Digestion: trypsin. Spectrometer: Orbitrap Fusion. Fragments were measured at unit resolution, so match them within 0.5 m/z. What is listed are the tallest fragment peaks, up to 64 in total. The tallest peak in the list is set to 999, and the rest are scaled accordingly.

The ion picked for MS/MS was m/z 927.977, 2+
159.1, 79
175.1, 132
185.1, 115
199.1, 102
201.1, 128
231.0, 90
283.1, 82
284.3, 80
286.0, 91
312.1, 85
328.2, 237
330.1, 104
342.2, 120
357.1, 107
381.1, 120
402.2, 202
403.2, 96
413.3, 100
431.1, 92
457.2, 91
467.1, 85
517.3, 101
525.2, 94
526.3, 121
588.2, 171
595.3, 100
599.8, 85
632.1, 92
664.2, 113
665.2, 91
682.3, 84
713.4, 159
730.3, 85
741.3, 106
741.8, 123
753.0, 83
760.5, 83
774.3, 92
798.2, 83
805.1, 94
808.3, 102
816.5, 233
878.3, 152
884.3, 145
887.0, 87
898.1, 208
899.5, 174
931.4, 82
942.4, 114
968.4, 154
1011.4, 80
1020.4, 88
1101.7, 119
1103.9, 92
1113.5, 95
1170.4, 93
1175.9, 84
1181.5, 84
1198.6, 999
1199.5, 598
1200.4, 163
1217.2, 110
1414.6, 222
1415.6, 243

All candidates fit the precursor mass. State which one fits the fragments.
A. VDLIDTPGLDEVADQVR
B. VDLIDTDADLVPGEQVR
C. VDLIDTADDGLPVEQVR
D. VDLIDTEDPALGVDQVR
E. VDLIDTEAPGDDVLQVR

A fits best.

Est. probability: 0.99
Annotation: {"175.1": "y_1", "402.2": "y_3", "517.3": "y_4", "588.2": "y_5", "816.5": "y_7", "931.4": "y_8", "1198.6": "y_11", "599.8": "y_11++", "1414.6": "y_13", "328.2": "b_3", "1181.5": "y_11-NH3", "413.3": "a_4", "1199.5": "y_11 iso1", "1415.6": "y_13 iso1"}